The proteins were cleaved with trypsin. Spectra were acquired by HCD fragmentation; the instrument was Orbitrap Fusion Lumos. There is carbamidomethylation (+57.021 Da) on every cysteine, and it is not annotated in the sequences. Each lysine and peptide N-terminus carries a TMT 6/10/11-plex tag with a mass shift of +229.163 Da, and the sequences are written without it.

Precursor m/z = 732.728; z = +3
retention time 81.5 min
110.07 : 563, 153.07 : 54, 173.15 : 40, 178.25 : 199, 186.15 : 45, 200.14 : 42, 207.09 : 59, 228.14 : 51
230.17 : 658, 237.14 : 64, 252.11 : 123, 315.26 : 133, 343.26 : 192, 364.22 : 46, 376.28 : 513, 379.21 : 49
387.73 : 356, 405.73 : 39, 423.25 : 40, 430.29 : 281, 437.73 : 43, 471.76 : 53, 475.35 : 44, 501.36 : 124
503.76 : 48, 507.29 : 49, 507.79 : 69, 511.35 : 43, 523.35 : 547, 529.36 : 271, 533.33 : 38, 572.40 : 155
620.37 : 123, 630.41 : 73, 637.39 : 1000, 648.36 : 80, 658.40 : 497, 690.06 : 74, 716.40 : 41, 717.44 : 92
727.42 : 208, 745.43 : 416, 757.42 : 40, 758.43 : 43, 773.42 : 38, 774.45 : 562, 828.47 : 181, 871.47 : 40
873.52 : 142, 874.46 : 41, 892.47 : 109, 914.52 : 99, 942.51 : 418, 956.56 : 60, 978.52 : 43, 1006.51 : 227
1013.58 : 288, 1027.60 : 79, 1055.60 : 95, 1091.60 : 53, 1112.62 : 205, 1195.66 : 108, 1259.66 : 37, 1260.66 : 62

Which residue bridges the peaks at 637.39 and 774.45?
A difference of 137.06 is observed; it matches histidine (H), residue mass 137.06.

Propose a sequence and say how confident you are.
{"LSVESM[Oxidation]NIGM[Oxidation]VHNFK": "very strong"}

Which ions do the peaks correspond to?
y3 637.39
cleaved tag 230.17
immonium H 110.07
y4 774.45
y2 523.35
y1 376.28
b4 658.40
b7-CH4SO 942.51
b5 745.43
y4++ 387.73
y7-CH4SO 1013.58
b2 430.29
b3 529.36
b7 1006.51
b5-H2O 727.42
b9-CH4SO 1112.62
b1 343.26
b6-CH4SO 828.47
y5 873.52
a1 315.26
a3 501.36
int. HN 252.11
y3-NH3 620.37
b6 892.47
b8-CH4SO 1055.60
a5 717.44
a4 630.41
int. VH 237.14
y6-CH4SO 956.56
int. NI 228.14
y4-NH3++ 379.21
b3-H2O 511.35
a7 978.52
int. NI-CO 200.14
b6-H2O 874.46
y4-NH3 757.42
b10-CH4SO 1259.66